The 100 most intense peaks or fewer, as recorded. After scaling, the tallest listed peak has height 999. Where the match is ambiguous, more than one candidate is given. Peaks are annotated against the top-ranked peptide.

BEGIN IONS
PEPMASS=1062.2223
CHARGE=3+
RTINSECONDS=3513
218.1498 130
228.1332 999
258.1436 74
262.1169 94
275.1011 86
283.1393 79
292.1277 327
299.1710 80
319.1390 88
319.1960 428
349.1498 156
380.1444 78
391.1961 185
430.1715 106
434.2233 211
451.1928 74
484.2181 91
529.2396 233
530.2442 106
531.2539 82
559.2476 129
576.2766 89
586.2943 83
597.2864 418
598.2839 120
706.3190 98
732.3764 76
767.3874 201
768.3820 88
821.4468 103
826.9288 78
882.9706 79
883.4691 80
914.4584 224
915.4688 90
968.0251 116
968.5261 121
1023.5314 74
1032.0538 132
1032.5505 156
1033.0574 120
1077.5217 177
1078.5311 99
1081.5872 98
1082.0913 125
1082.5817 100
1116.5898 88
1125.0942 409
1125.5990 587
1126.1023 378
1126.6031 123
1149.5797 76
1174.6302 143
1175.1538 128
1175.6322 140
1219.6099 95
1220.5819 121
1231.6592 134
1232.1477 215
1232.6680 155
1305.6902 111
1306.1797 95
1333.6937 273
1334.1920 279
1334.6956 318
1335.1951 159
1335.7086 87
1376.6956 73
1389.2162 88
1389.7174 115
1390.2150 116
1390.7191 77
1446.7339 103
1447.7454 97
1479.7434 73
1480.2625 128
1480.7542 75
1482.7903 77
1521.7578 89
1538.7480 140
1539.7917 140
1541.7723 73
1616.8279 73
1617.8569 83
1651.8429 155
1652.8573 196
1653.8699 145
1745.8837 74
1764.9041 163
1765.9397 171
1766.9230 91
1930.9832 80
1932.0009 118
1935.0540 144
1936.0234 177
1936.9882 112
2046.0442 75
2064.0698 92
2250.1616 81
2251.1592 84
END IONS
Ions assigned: 218.1498 [y2 +AK] | 319.1960 [y3 +T] | 434.2233 [y4 +D] | 597.2864 [y5 +Y] | 767.3874 [y7 +GI] | 914.4584 [y8 +F] | 1077.5217 [y9 +Y] | 1219.6099 [y11 +AA] | 1538.7480 [y13 +YR] | 1651.8429 [y14 +I] | 1764.9041 [y15 +I] | 882.9706 [y15++] | 1935.0540 [y17 +GI] | 968.0251 [y17++] | 1032.0538 [y18++ +Q] | 1081.5872 [y19++ +V] | 1125.0942 [y20++ +S] | 1174.6302 [y21++ +V] | 1231.6592 [y22++ +N] | 1333.6937 [y24++ +GF] | 228.1332 [b2 +[+57.0215]-GL] | 391.1961 [b3 +Y] | 576.2766 [b5 +QG] | 1521.7578 [y13-NH3] | 2046.0442 [y18-NH3] | 1023.5314 [y18-NH3++] | 1116.5898 [y20-NH3++] | 1389.2162 [y25-NH3++] | 559.2476 [b5-NH3] | 706.3190 [b6-NH3] | 262.1169 [int FN] | 292.1277 [int YQ] | 299.1710 [int QGI] | 319.1390 [int GFN] | 349.1498 [int YQG] | 380.1444 [int YDT] | 883.4691 [y15++ isotope] | 915.4688 [y8 isotope] | 968.5261 [y17++ isotope] | 1032.5505 [y18++ isotope] | 1033.0574 [y18++ 2nd isotope] | 1078.5311 [y9 isotope] | 1082.0913 [y19++ isotope] | 1125.5990 [y20++ isotope] | 1126.1023 [y20++ 2nd isotope] | 1126.6031 [y20++ 3rd isotope] | 1334.1920 [y24++ isotope] | 1334.6956 [y24++ 2nd isotope] | 1335.1951 [y24++ 3rd isotope] | 1389.7174 [y25-NH3++ isotope] | 1390.2150 [y25-NH3++ 2nd isotope] | 1390.7191 [y25-NH3++ 3rd isotope] | 1652.8573 [y14 isotope] | 1653.8699 [y14 2nd isotope]
Potential peptides: {"[+57.0215]-GLYQGFNVSVQGIIIYRAAYFGIYDTAK": "70%"}
Precursor neutral mass: 3183.645 Da

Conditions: Sample details: genotype: wild type. The proteins had been digested by trypsin. The experiment used HCD for fragmentation.